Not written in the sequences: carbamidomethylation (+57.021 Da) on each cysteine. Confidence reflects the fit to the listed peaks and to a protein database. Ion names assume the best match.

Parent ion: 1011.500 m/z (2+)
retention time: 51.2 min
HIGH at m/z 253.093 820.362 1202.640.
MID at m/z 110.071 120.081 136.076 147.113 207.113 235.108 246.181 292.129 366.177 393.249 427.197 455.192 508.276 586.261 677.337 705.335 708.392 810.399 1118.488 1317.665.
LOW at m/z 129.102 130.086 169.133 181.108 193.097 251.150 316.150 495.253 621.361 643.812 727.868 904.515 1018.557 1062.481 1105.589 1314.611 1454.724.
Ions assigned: 147.113 -> y_1, 246.181 -> y_2, 393.249 -> y_3, 508.276 -> y_4, 621.361 -> y_5, 708.392 -> y_6, 904.515 -> y_8, 1018.557 -> y_10, 1105.589 -> y_11, 1202.640 -> y_12, 1317.665 -> y_13, 1454.724 -> y_14, 727.868 -> y_14^2, 235.108 -> b_2, 292.129 -> b_3, 455.192 -> b_4, 705.335 -> b_6, 820.362 -> b_7, 1118.488 -> b_11, 1314.611 -> b_13, 129.102 -> y_1-H2O, 130.086 -> y_1-NH3, 207.113 -> a_2, 427.197 -> a_4, 677.337 -> a_6, 251.150 -> int IH, 253.093 -> int HD, 316.150 -> int SLD, 366.177 -> int IHD, 495.253 -> int PSGGPV, 110.071 -> imm(H), 120.081 -> imm(F), 136.076 -> imm(Y)
Suggested sequence: AYGYIHDPSGGPVSLDFVK, probability 99%
PTMs: none; Formula: C94H136N22O28; Backbone bonds with an ion: 15 of 18; Organism: Homo sapiens; Observed mass: 2020.985 Da; Order taken from the database: A1-Y2, P12-V13

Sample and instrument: The sample was taken from Homo sapiens. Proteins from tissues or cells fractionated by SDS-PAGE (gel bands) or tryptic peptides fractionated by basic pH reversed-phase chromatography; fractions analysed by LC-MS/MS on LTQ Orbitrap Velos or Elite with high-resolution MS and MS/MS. Fragmentation = HCD.